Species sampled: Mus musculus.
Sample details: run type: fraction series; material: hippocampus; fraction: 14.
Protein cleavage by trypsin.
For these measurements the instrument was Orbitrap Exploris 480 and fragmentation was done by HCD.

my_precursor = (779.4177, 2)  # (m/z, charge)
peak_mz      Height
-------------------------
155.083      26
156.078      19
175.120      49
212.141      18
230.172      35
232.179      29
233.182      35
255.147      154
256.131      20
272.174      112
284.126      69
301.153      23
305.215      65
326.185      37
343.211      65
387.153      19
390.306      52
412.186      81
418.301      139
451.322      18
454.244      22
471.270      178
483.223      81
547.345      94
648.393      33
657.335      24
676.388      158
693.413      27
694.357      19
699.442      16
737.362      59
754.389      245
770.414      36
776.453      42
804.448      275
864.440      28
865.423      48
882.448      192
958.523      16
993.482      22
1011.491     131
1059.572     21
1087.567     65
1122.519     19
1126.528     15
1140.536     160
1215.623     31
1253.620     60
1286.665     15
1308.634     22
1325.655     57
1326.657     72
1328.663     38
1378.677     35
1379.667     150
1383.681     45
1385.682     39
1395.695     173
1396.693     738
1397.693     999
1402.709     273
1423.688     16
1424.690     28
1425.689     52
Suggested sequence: [+304.2071]-LEEQPGEQAPR (prob. 99%)
Modified residues: a TMTpro tag on the N-terminus
Error: +5.7 ppm
Cleavages seen: 10 of 10
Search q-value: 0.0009
Species: Mus musculus
Precursor neutral mass: 1556.821 Da
Order not shown by the fragments: none
Marked peaks:
* 175.120 = y1
* 272.174 = y2
* 343.211 = y3
* 471.270 = y4
* 657.335 = y6
* 754.389 = y7
* 882.448 = y8
* 1011.491 = y9
* 1140.536 = y10
* 418.301 = b1
* 547.345 = b2
* 676.388 = b3
* 804.448 = b4
* 958.523 = b6
* 1087.567 = b7
* 1215.623 = b8
* 1286.665 = b9
* 255.147 = y2-NH3
* 326.185 = y3-NH3
* 454.244 = y4-NH3
* 737.362 = y7-NH3
* 864.440 = y8-H2O
* 865.423 = y8-NH3
* 993.482 = y9-H2O
* 1122.519 = y10-H2O
* 390.306 = a1
* 648.393 = a3
* 776.453 = a4
* 1059.572 = a7
* 770.414 = precursor-H2O++
* 155.083 = internal PG
* 284.126 = internal PGE
* 387.153 = internal EEQ
* 412.186 = internal EQPG
* 483.223 = internal PGEQA
* 305.215 = cleaved tag